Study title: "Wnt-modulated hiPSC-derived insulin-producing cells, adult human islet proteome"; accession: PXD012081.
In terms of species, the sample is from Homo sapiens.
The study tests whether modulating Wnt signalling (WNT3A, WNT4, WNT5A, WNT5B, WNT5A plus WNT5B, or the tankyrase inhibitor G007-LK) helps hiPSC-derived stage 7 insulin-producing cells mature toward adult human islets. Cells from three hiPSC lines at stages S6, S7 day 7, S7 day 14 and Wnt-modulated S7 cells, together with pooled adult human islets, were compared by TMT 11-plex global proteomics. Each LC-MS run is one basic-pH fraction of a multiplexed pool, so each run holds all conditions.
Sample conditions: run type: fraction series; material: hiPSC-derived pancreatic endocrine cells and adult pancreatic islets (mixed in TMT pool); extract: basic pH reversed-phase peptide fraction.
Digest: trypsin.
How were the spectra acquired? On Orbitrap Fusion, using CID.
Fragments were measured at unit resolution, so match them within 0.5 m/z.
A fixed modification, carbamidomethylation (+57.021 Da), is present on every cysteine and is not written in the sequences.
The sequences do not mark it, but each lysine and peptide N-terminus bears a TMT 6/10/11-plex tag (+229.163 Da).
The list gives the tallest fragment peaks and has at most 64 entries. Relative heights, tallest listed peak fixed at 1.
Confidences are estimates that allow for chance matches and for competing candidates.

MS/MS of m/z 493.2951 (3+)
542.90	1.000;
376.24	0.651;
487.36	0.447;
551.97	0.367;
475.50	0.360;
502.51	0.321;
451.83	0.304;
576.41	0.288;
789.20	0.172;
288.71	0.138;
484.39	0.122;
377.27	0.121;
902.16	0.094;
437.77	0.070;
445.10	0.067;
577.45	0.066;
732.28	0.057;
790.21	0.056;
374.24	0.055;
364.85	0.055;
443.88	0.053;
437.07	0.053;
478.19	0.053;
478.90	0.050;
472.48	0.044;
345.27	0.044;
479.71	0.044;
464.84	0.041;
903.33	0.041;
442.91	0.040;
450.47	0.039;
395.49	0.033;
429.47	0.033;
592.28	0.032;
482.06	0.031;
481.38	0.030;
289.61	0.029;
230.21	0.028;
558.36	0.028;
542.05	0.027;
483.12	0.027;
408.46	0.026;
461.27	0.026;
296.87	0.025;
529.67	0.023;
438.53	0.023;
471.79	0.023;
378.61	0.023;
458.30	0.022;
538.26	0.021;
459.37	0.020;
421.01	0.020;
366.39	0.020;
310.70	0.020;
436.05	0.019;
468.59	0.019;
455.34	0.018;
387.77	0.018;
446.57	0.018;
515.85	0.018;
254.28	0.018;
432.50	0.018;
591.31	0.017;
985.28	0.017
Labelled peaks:
b8-H2O++: 542.90
y1+: 376.24
p-H2O+++: 487.36
b8++: 551.97
y2+: 475.50
b7++: 502.51
b6++: 451.83
y3+: 576.41
b5+: 789.20
y3++: 288.71
y1+ isotope: 377.27
b6+: 902.16
y3+ isotope: 577.45
b4+: 732.28
b5+ isotope: 790.21
y4++: 345.27
b6+ isotope: 903.33
y3-H2O+: 558.36
y2-NH3+: 458.30
Sequences that fit:
#1 LEMEGITVK (confident)
Calculated monoisotopic mass: 1476.8627 Da | Precursor mass error: +0.5 ppm | Share of listed intensity explained: 75% | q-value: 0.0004 | Protein: Probable ATP-dependent RNA helicase DDX46 (DDX46, Q7L014) | Location: 355-363